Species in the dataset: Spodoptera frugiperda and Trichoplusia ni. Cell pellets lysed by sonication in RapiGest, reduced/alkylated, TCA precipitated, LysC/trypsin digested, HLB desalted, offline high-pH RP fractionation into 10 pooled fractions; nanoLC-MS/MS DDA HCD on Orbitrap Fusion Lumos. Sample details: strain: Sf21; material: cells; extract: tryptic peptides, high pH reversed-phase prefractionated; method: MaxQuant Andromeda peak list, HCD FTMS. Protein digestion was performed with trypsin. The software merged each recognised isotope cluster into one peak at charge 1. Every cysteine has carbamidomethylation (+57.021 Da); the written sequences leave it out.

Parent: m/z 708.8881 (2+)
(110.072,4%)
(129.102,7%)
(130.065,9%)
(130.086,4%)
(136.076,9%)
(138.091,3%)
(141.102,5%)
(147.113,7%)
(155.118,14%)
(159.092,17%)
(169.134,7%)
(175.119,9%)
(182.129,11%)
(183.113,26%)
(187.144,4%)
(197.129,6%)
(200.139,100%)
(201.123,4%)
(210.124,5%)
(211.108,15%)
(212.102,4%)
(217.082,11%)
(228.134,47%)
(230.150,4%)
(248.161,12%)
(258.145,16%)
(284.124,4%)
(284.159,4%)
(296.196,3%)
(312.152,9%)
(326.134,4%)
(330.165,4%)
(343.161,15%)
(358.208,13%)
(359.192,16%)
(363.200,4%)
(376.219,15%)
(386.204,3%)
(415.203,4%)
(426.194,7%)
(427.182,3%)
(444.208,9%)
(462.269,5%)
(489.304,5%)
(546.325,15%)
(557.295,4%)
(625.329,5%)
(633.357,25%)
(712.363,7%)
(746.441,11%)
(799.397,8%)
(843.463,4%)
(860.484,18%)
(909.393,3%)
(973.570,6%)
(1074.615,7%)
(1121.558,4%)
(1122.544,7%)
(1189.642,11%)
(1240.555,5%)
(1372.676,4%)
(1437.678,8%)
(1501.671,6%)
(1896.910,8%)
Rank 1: NLDTLNLSGIQTK
How sure: near certain
Monoisotopic mass: 1415.7620 Da
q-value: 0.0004
Observed mass: 1415.762 Da
Order taken from the database: N1-L2
Peak assignments:
129.10  y(1)-H2O
130.09  y(1)-NH3
147.11  y(1)
183.11  int LS-H2O
200.14  a(2)
201.12  int LS
210.12  b(2)-H2O
211.11  b(2)-NH3
217.08  int DT
228.13  b(2)
230.15  y(2)-H2O
248.16  y(2)
258.15  int LSG
326.13  b(3)-NH3
330.17  int LDT
343.16  b(3)
358.21  y(3)-H2O
359.19  y(3)-NH3
376.22  y(3)
386.20  int SGIQ
426.19  b(4)-H2O
427.18  b(4)-NH3
444.21  b(4)
489.30  y(4)
546.33  y(5)
557.30  b(5)
633.36  y(6)
746.44  y(7)
843.46  y(8)-NH3
860.48  y(8)
973.57  y(9)
1074.62  y(10)
1189.64  y(11)